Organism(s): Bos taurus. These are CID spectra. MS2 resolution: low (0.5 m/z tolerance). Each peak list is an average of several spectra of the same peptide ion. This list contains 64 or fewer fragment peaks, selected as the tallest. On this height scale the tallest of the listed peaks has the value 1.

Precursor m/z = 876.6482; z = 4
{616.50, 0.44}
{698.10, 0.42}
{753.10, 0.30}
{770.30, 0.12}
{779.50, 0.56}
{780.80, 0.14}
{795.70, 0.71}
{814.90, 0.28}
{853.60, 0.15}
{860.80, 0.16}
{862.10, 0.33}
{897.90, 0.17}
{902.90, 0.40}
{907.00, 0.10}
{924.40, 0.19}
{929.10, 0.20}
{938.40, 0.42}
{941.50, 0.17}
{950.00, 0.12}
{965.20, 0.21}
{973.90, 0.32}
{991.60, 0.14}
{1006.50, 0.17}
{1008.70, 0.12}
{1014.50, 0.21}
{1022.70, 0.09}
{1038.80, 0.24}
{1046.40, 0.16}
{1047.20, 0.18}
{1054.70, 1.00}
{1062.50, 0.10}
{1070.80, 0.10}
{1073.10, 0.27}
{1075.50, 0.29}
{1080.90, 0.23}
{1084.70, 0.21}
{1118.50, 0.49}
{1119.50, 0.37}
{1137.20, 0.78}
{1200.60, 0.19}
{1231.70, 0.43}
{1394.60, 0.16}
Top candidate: HPYFYAPELLYYANKYNGVFQECCQAEDK
Estimated probability: 0.90
Formula: C162H223N37O47S2
Matched intensity: 47%
Bonds covered: 8 of 28
Organism: Bos taurus
Peaks accounted for:
1200.60: y10
938.40: y16 2+
973.90: y17 2+
1137.20: y19 2+
1118.50: b9
1231.70: b10
616.50: b10 2+
1394.60: b11
698.10: b11 2+
814.90: b13 2+
860.80: b21 3+
1038.80: b26 3+
965.20: y17-H2O 2+
1008.70: b16-H2O 2+
779.50: b6 or b12 2+
1119.50: b9 isotope